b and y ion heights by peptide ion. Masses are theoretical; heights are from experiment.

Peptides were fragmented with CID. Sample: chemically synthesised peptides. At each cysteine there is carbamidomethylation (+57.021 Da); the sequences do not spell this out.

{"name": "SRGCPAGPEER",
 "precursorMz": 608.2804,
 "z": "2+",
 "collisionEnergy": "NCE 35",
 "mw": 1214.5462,
 "x": [1041.442, 972.420, 915.399, 912.399, 783.357, 755.368, 686.304, 658.315, 629.282, 587.278, 558.245, 530.257, 521.225, 486.714, 461.193, 458.203, 433.204, 392.182, 378.188, 304.162, 301.162, 244.140, 175.119],
 "I": [767, 689, 22, 978, 100, 1000, 289, 144, 200, 344, 122, 289, 44, 33, 289, 11, 133, 22, 89, 278, 78, 144, 100],
 "ann": ["b_10", "y_9", "y_8", "b_9", "b_8", "y_7", "b_7", "y_6", "b_6", "y_5", "b_5", "y_4", "b_10++", "y_9++", "b_4", "y_8++", "y_3", "b_8++", "y_7++", "y_2", "b_3", "b_2", "y_1"]}

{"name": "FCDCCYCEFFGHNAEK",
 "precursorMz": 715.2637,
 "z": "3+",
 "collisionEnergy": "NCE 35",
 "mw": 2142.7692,
 "x": [1195.331, 1078.495, 998.858, 949.453, 918.842, 906.258, 861.329, 802.384, 781.314, 701.298, 655.316, 619.767, 598.294, 475.230, 461.235, 423.133, 308.106],
 "I": [30, 20, 180, 30, 1000, 20, 170, 60, 70, 30, 60, 20, 20, 20, 20, 20, 60],
 "ann": ["b_8", "y_9", "y_15++", "y_8", "y_14++", "b_6", "y_13++", "y_7", "y_12++", "y_11++", "y_6", "y_10++", "y_5", "y_8++", "y_4", "b_3", "b_2"]}

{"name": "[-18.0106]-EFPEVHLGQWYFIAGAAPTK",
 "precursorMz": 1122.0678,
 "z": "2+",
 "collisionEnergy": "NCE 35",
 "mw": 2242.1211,
 "x": [1898.922, 1827.885, 1756.848, 1699.827, 1659.864, 1628.790, 1522.805, 1515.706, 1409.721, 1368.637, 1352.700, 1224.641, 1205.574, 1066.552, 1049.015, 1038.562, 1019.495, 998.491, 993.018, 949.965, 944.491, 914.446, 891.436, 879.970, 878.928, 875.499, 850.417, 834.414, 830.436, 814.898, 761.906, 758.356, 728.430, 721.330, 705.364, 684.822, 676.854, 615.346, 612.824, 603.291, 544.309, 487.287, 485.203, 416.250, 356.160, 345.213],
 "I": [440, 100, 60, 1000, 240, 230, 250, 160, 510, 70, 120, 590, 60, 110, 250, 300, 530, 40, 160, 40, 280, 50, 230, 590, 190, 170, 60, 440, 250, 150, 30, 130, 150, 880, 50, 40, 20, 380, 40, 30, 120, 60, 140, 100, 30, 110],
 "ann": ["b_17", "b_16", "b_15", "b_14", "y_15", "b_13", "y_14", "b_12", "y_13", "b_11", "y_12", "y_11", "b_10", "y_19++", "b_19++", "y_10", "b_9", "b_18++", "y_18++", "b_17++", "y_17++", "b_16++", "b_8", "y_16++", "b_15++", "y_9", "b_14++", "b_7", "y_15++", "b_13++", "y_14++", "b_12++", "y_8", "b_6", "y_13++", "b_11++", "y_12++", "y_7", "y_11++", "b_10++", "y_6", "y_5", "b_4", "y_4", "b_3", "y_3"]}

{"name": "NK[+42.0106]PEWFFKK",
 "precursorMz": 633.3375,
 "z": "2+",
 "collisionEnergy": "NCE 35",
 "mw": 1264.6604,
 "x": [1119.562, 991.467, 981.519, 884.466, 844.399, 755.424, 697.330, 576.316, 569.345, 511.251, 491.263, 442.737, 422.276, 285.156, 275.208],
 "I": [20, 20, 1000, 10, 10, 40, 10, 90, 30, 20, 20, 10, 20, 320, 10],
 "ann": ["b_8", "b_7", "y_7", "y_6", "b_6", "y_5", "b_5", "y_8++", "y_4", "b_4", "y_7++", "y_6++", "y_3", "b_2", "y_2"]}

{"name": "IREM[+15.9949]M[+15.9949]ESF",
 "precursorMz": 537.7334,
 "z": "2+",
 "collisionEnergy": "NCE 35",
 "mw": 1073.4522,
 "x": [909.380, 822.348, 805.274, 693.306, 546.270, 529.196, 455.194, 411.678, 399.235, 382.161, 347.157, 270.192, 253.118, 166.086],
 "I": [420, 320, 60, 90, 40, 820, 1000, 80, 20, 40, 20, 60, 220, 150],
 "ann": ["b_7", "b_6", "y_6", "b_5", "b_4", "y_4", "b_7++", "b_6++", "b_3", "y_3", "b_5++", "b_2", "y_2", "y_1"]}

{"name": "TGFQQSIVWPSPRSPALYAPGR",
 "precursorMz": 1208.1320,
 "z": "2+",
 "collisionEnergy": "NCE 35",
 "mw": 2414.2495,
 "x": [1854.002, 1852.970, 1739.886, 1653.886, 1571.797, 1554.818, 1484.765, 1368.738, 1271.686, 1184.653, 1157.608, 1144.579, 1129.097, 1087.601, 1055.563, 1047.526, 1044.039, 991.534, 931.500, 927.505, 883.989, 861.446, 844.468, 827.447, 777.912, 762.378, 747.415, 684.873, 676.378, 649.294, 563.294, 562.262, 434.203, 400.230],
 "I": [125, 188, 125, 125, 312, 188, 375, 500, 125, 375, 250, 625, 375, 62, 125, 250, 125, 312, 625, 500, 375, 188, 1000, 250, 688, 125, 62, 250, 125, 62, 188, 125, 62, 125],
 "ann": ["y_17", "b_17", "b_16", "y_15", "b_14", "y_14", "b_13", "y_13", "y_12", "y_11", "y_21++", "b_10", "y_20++", "y_10", "y_19++", "b_9", "b_19++", "y_18++", "y_9", "y_17++", "y_16++", "b_8", "y_8", "y_15++", "y_14++", "b_7", "y_7", "y_13++", "y_6", "b_6", "y_5", "b_5", "b_4", "y_4"]}